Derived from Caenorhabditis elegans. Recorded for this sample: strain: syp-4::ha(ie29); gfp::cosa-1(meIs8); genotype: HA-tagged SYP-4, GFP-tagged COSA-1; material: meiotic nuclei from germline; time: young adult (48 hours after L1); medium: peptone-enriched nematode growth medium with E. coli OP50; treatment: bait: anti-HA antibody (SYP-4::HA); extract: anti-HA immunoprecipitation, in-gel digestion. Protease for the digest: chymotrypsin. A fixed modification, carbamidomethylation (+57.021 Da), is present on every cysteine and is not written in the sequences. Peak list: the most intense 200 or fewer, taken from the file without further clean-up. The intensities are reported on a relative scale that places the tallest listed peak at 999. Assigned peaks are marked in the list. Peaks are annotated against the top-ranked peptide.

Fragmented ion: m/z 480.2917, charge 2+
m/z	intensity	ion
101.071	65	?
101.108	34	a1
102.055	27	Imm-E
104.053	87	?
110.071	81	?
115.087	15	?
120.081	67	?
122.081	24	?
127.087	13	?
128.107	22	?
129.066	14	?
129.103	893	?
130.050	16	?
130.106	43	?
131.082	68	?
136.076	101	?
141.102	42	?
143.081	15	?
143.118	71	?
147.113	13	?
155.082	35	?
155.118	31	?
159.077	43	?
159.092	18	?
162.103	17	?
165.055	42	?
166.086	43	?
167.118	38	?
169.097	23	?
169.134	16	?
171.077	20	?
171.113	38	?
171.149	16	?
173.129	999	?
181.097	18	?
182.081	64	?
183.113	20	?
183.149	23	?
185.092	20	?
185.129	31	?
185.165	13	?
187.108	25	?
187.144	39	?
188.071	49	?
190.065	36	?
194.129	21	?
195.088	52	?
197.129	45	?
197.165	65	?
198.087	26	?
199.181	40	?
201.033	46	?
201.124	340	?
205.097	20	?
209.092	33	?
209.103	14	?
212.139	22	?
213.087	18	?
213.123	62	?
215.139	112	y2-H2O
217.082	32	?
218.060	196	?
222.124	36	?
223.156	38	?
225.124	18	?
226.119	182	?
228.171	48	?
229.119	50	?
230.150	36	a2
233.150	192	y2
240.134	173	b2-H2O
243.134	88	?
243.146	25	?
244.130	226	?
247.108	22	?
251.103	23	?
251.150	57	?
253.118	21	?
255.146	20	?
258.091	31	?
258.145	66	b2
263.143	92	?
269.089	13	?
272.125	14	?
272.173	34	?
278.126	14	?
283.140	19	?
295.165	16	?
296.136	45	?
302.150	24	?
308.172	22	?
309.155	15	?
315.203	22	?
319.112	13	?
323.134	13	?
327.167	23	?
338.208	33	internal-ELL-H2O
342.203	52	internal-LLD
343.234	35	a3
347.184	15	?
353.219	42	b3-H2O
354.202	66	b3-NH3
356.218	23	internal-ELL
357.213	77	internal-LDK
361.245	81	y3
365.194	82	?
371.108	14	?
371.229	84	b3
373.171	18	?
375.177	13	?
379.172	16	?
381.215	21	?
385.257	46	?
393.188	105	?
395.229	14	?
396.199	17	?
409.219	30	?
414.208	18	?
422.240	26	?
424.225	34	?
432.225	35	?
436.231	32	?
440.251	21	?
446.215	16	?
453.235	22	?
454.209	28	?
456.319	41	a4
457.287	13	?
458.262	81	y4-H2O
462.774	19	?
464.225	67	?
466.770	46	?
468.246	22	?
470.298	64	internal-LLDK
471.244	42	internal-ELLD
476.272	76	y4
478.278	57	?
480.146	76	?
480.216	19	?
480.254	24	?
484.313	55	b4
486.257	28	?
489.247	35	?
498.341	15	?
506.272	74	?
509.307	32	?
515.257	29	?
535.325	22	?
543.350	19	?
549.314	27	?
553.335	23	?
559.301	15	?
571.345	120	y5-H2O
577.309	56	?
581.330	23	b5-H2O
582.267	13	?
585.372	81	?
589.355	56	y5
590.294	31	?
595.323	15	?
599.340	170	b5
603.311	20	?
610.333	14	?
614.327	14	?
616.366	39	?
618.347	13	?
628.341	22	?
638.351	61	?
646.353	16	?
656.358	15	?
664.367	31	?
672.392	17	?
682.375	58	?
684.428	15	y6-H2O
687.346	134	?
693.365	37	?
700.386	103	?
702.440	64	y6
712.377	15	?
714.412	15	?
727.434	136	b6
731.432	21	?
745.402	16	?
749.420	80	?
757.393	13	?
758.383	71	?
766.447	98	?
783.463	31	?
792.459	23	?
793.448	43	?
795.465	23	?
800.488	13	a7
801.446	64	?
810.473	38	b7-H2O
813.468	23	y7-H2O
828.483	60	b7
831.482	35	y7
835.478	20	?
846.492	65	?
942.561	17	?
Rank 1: KELLDKTL - 99%
PTMs: none | Elemental formula: C43H78N10O14 | Calculated monoisotopic mass: 958.5699 Da | Bonds covered: 7 of 7 | Species: Caenorhabditis elegans